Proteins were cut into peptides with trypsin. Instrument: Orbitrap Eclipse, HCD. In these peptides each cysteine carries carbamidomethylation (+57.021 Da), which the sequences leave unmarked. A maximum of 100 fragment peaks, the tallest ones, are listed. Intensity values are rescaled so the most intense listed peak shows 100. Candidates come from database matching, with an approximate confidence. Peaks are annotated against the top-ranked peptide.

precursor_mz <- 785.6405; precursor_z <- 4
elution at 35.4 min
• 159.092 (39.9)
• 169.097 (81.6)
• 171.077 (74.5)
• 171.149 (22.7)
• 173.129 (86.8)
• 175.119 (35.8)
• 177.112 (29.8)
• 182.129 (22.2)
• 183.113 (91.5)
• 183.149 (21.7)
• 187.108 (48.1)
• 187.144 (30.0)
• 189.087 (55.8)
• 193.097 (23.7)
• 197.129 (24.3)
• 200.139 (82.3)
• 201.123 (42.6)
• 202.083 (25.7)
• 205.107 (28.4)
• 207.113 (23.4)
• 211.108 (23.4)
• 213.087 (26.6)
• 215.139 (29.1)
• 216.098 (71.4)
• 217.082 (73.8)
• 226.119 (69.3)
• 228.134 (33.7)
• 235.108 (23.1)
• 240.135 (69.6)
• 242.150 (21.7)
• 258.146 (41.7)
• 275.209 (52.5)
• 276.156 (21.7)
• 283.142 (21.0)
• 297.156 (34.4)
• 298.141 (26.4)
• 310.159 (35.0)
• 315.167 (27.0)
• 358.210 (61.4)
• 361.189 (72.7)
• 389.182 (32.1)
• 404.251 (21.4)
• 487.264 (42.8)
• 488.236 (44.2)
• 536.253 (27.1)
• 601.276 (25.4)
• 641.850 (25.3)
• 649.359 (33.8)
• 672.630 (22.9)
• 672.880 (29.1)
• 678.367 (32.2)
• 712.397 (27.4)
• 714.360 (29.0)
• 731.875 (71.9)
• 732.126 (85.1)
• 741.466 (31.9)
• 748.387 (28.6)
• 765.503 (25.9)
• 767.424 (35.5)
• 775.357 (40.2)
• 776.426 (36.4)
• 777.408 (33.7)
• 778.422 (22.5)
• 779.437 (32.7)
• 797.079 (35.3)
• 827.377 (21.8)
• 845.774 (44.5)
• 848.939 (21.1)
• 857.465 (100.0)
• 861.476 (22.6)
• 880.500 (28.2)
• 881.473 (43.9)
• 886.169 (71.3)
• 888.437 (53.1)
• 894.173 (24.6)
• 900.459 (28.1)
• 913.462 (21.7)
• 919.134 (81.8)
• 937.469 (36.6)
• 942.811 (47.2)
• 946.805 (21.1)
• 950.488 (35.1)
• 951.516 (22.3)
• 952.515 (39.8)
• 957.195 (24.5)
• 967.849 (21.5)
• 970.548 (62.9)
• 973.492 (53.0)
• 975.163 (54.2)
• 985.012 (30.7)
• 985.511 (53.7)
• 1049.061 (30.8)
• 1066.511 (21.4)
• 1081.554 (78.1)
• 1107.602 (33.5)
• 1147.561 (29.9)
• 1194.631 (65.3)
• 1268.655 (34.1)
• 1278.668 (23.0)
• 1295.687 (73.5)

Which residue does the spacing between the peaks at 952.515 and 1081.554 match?
The spacing of 129.039 matches glutamate (E), whose residue mass is 129.043.

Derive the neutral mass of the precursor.
With 1.00728 as the proton mass, (m/z − 1.00728) × 4 = 3138.533 Da.

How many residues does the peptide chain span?
29 residues in total.

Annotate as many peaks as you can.
275.209: y2+ +KK
404.251: y3+ +E
767.424: y6+ +SYL
881.473: y7+ +N
952.515: y8+ +A
1081.554: y9+ +E
361.189: y9+++
1194.631: y10+ +L
1295.687: y11+ +T
712.397: y12++ +K
776.426: y14++ +GA
985.012: y18++
1049.061: y19++ +K
845.774: y23+++
919.134: y25+++ +GY
942.811: y26+++ +A
975.163: y27+++ +P
217.082: b2+ +TD
1278.668: y11-NH3+
189.087: a2+
226.119: PAG internal
228.134: VGA internal
315.167: SVGA internal
358.210: GAKT internal
389.182: PAGY internal
536.253: PAGYF internal
985.511: y18++ 13C

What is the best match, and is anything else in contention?
TDPAGYFSGFKACSVGAKTLEANSYLEKK
Confidence in the match: 99%

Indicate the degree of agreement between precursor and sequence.
The calculated m/z is 785.6406, so the error is -0.1 ppm.

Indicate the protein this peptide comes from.
Proteasome subunit alpha type-6 (Prosalpha1, Q9XZJ4), residues 154 to 182.

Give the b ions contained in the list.
b2.

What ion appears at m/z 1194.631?
The signal at m/z 1194.631 corresponds to y10+, namely the last 10 residues (LEANSYLEKK), charge 1+.